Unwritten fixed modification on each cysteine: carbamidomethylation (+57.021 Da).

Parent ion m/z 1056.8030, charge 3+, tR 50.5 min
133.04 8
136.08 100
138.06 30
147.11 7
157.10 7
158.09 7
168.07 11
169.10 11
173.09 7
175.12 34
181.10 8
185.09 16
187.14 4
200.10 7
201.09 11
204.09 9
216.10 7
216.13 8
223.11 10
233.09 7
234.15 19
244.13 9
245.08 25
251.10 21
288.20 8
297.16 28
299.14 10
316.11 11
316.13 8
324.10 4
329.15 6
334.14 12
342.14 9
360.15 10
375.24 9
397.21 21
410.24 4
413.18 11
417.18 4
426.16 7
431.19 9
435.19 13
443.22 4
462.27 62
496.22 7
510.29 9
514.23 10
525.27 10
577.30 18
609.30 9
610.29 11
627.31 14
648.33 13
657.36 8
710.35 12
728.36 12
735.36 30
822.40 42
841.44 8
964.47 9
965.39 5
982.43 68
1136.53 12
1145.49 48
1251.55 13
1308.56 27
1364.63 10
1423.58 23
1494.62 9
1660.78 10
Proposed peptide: SGNTATLTISGVQAEDEADYYCSSADSSLR [99%]
PTMs: only the fixed ones
Molecular formula: C129H202N36O55S
Calculated mass: 3167.3837 Da
Mass error: +1.1 ppm
Species: Equus caballus
Neutral mass: 3167.387 Da
Order not fixed by the main ion series: S1-T4, T6-E17
Assigned peaks: y(1) at 175.12, y(2) at 288.20, y(3) at 375.24, y(4) at 462.27, y(5) at 577.30, y(6) at 648.33, y(7) at 735.36, y(8) at 822.40, y(9) at 982.43, y(10) at 1145.49, y(11) at 1308.56, y(12) at 1423.58, y(13) at 1494.62, b(4) at 360.15, b(5) at 431.19, y(1)-NH3 at 158.09, y(9)-NH3 at 965.39, b(4)-H2O at 342.14, b(5)-H2O at 413.18, b(6)-H2O at 514.23, b(7)-H2O at 627.31, b(8)-H2O at 728.36, b(9)-H2O at 841.44, internal-GV at 157.10, internal-TA at 173.09, internal-QA at 200.10, internal-AE at 201.09, internal-NT at 216.10, internal-SGV at 244.13, internal-ED at 245.08, internal-AED at 316.11, internal-YC at 324.10, internal-QAE at 329.15, C(cam) immonium at 133.04, Y immonium at 136.08

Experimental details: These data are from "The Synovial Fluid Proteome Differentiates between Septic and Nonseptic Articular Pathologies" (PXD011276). Organism(s): Equus caballus. Conditions of this sample: material: synovial fluid; health: osteoarthritis; extract: ProteoMiner low-abundance protein enrichment, on-bead tryptic digest. The proteins underwent trypsin digestion. Mass spectrometer used: Q Exactive.